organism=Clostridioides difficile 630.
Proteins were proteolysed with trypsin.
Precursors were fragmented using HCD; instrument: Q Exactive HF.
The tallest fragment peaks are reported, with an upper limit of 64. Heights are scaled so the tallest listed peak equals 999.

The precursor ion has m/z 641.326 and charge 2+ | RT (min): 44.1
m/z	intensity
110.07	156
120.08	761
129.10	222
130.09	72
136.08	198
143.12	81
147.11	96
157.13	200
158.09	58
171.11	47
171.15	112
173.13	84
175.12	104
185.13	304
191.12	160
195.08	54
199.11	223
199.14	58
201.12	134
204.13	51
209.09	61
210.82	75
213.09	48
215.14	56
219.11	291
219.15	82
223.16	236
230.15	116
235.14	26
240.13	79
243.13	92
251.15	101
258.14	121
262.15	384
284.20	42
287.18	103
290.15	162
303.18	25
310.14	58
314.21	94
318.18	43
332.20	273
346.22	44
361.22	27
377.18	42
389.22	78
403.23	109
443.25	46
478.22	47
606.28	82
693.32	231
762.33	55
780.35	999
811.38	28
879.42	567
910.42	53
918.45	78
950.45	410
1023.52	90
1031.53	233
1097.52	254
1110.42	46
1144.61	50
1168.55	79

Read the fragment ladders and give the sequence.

The precursor at m/z 641.326 with charge 2+ has a neutral mass of 1280.637 Da.

Series: y; read from: C-terminus; start: water plus a proton (19.018):
y1 175.12: +156.10 = R
y2 262.15: +87.03 = S
y3 377.18: +115.03 = D
y4 478.22: +101.04 = T
y5 606.28: +128.06 = Q
y6 693.32: +87.04 = S
y7 780.35: +87.03 = S
y8 879.42: +99.07 = V
y9 950.45: +71.03 = A
y10 1097.52: +147.07 = F
y11 1168.55: +71.03 = A
From the last y ion to the intact peptide (MH+): 113.09 = L/I

Start at 1.007 (a proton) and follow the b series from the N-terminus:
b2 185.13: +184.12 = a mass that would fit A + L/I
b3 332.20: +147.07 = F
b4 403.23: +71.03 = A

IAFAVSSQTDSR is the matched peptide, and its calculated mass is 1280.636 Da. The ladders do not distinguish L from I.

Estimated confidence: almost certain
What each peak is: 120.08: F immonium, 143.12: int AV-28, 157.13: a2, 158.09: y1-17, 171.11: int AV, 175.12: y1, 185.13: b2, 191.12: int AF-28, 219.11: int AF, 240.13: int AVS-18, 258.14: int AVS, 262.15: y2, 290.15: int AFA, 318.18: int FAV, 332.20: b3, 377.18: y3, 389.22: int AFAV, 403.23: b4, 478.22: y4, 606.28: y5, 693.32: y6, 762.33: y7-18, 780.35: y7, 879.42: y8, 950.45: y9, 1097.52: y10, 1168.55: y11